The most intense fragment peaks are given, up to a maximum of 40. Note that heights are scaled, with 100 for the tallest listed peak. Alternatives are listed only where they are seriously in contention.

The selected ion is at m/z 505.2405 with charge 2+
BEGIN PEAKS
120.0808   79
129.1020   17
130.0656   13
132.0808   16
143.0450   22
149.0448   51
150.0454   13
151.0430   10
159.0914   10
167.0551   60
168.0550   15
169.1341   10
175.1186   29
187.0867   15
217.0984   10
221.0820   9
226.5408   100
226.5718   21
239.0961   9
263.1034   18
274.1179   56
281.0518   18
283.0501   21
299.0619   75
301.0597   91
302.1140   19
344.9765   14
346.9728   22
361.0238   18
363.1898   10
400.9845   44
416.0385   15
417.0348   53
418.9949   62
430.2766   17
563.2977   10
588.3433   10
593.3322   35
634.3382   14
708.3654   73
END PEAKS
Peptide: DWDYAALR
Confidence: confident, 98%
Mods: none | Monoisotopic mass: 1008.4665 Da | Explained intensity: 17% | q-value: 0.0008 | Protein match: Serine hydroxymethyltransferase (FOMPIDRAFT_1166487, S8FG54) | Residues: 197-204 | Residues whose order the peaks leave open: D1-W2, D3-Y4, A5-L7
Assignments: 708.3654: y6; 274.1179: a2; 175.1186: y1; 302.1140: b2; 430.2766: y4; 159.0914: W immonium

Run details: The sample is from Fomitopsis pinicola. Proteolysis: trypsin. Measured on Orbitrap Exploris 480.